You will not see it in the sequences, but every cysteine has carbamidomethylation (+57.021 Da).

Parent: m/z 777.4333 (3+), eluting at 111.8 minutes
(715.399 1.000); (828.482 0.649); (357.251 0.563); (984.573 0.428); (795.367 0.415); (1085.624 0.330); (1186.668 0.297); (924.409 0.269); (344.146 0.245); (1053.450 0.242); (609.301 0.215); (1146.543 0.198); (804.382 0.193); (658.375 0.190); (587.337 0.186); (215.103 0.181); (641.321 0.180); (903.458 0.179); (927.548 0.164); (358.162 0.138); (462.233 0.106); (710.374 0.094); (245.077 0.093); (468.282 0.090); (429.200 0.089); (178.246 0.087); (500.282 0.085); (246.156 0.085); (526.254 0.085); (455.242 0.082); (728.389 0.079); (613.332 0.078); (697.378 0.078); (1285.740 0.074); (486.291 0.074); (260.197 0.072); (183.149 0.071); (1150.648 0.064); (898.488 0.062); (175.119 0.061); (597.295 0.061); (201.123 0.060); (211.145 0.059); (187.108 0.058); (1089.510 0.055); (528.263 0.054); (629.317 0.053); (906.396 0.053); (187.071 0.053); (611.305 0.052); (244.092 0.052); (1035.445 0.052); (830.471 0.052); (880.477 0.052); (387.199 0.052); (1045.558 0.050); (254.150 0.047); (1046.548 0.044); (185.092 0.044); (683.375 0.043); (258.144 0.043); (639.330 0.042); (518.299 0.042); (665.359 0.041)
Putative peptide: VDELASLLGFVTTGVLGATEPLK
Match confidence: 99%
Chemical formula: C106H176N24O34 | Precursor mass error: -0.0 ppm | Explained intensity: 63% | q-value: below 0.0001 | From protein: Uncharacterized protein (g.16097, A0A1B6G5A7) | Residues: 232-254 | Observed mass: 2329.278 Da | Stretches of unproven order: V1-D2, L4-A5, S6-L7, L8-G9, L22-K23
Labelled peaks: 715.399 [y7+], 828.482 [y8+], 357.251 [y3+], 984.573 [y10+], 1085.624 [y11+], 1186.668 [y12+], 344.146 [b3+], 658.375 [y6+], 587.337 [y5+], 215.103 [b2+], 927.548 [y9+], 358.162 [int. DEL], 710.374 [b7-H2O+], 245.077 [int. DE], 468.282 [y4-H2O+], 429.200 [int. DELA], 728.389 [b7+], 697.378 [y7-H2O+], 1285.740 [y13+], 486.291 [y4+], 260.197 [y2+], 183.149 [int. PL-CO], 898.488 [b9+], 597.295 [b6-H2O+], 201.123 [int. SL], 211.145 [int. PL], 187.108 [a2+], 528.263 [b5+], 880.477 [b9-H2O+], 1045.558 [b10+], 258.144 [int. TGV]
Probable second peptide in the scan: AFVHWYVGEGMEEGEFSEAR (3+, m/z 777.34): 175.119 [y1+], 246.156 [y2+], 455.242 [b4+], 462.233 [y4+], 609.301 [y5+], 641.321 [b5+], 795.367 [y7+], 804.382 [b6+], 924.409 [y8+], 1053.450 [y9+], 1089.510 [b9+], 1146.543 [b10+]

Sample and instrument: Recorded for this sample: organism: Cuerna striata; material: spermatostyles (pooled from several males); extract: SDS-PAGE gel slice, in-gel tryptic digest; fraction: gel slice 4. The protein sample was treated with trypsin for digestion. Mass spectrometer used: Orbitrap Fusion Lumos.